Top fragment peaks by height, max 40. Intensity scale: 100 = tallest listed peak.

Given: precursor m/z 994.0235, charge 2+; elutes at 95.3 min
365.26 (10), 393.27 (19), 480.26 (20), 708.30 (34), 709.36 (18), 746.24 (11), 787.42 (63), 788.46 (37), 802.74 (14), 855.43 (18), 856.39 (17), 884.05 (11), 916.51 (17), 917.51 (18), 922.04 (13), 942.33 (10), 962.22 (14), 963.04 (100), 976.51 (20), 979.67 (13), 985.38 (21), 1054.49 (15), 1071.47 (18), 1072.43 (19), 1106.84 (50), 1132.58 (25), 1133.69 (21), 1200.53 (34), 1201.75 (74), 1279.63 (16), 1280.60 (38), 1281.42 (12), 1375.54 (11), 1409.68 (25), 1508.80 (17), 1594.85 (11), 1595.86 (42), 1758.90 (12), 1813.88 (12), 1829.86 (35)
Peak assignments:
787.42,y(7)
916.51,y(8) +E
1132.58,y(10) +SE
1279.63,y(11) +F
1594.85,y(14) +SVE
393.27,b(1) +[+229.1629]-Y
480.26,b(2) +S
708.30,b(4) +VE
855.43,b(5) +F
942.33,b(6) +S
1071.47,b(7) +E
1200.53,b(8) +E
1054.49,b(7)-NH3
365.26,a(1)
709.36,b(4) isotope
788.46,y(7) isotope
1133.69,y(10) isotope
Peptide: [+229.1629]-YSVEFSEEPFGVIVR
Match probability: 99%
Modifications: a TMT 6/10/11-plex tag on the N-terminus
Formula: C90[13C]4H140N19[15N]O27
Calculated monoisotopic mass: 1986.0301 Da
Precursor mass error: +1.2 ppm
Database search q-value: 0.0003
From protein: Lysosomal alpha-glucosidase (GAA, P10253)
Protein positions: 209-223
Organism: Homo sapiens
Neutral mass: 1986.032 Da
Specificity: one end was not made by the enzyme

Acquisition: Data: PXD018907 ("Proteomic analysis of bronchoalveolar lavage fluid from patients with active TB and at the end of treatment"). The sample was sourced from Homo sapiens. Recorded for this sample: material: bronchoalveolar lavage fluid supernatant; mixed groups: active TB pretreatment and end of treatment in one TMT set; extract: albumin and IgG depleted, C18 StageTip fractionated peptides; fraction: fraction 5. enzyme=trypsin. Acquisition details: instrument Orbitrap Fusion Lumos, fragmentation CID. The fragment scans are low resolution (about ±0.5 m/z).